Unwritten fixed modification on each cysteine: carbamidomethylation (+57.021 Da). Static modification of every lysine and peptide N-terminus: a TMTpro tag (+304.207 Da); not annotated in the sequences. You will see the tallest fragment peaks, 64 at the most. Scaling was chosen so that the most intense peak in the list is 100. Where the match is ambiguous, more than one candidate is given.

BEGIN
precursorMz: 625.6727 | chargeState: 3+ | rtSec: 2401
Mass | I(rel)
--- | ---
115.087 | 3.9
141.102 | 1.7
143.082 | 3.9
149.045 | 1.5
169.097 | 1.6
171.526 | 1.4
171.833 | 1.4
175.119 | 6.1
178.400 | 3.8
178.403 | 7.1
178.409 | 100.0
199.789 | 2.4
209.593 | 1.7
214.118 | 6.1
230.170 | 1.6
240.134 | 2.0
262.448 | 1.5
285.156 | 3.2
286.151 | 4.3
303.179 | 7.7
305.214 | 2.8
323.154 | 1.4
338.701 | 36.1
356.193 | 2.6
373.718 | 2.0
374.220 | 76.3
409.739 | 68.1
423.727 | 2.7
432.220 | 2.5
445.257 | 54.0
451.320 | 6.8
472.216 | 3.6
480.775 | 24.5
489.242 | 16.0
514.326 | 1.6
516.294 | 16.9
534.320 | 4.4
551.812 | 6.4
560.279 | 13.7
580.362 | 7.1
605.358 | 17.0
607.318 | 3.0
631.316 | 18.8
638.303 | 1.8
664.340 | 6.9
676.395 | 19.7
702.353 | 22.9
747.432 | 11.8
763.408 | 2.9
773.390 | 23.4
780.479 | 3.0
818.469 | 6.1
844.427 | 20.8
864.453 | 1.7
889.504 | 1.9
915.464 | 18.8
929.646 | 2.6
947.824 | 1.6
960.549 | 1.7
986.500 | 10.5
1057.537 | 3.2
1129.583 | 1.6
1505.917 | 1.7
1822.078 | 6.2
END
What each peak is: y1 +R = 175.12; y3 +GA = 303.18; y4 +E = 432.22; y5 +G = 489.24; y6 +A = 560.28; y7 +A = 631.32; y8 +A = 702.35; y9 +A = 773.39; y10 +A = 844.43; y11 +A = 915.46; y12 +A = 986.50; y13 +A = 1057.54; b3 +GTA = 534.32; b4 +A = 605.36; b5 +A = 676.40; b6 +A = 747.43; b7 +A = 818.47; b8 +A = 889.50; b9 +A = 960.55; y3-NH3 = 286.15; y5-NH3 = 472.22; int. AAA = 214.12; int. AAAA = 285.16; tag ion = 305.21
Rank 1: GTAAAAAAAAAAAAAGEGAR (confidence 0.99)
Mods: only the fixed ones; Formula: C71[13C]7H132N24[15N]2O27; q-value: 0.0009; Stretches of unproven order: G1-A3, G18-A19

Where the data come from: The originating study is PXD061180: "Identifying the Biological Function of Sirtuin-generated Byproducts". Origin (species): Homo sapiens. Conditions of this sample: strain: HCT116; material: cell lysate; extract: soluble fraction after 48-58 °C heat gradient; multiplexed treatments: water control, O-acetyl-ADP-ribose, ADP-ribose, nicotinamide, NAD, AMP (1 mM each). Proteins were digested with trypsin. Instrument: Orbitrap Fusion Lumos, HCD.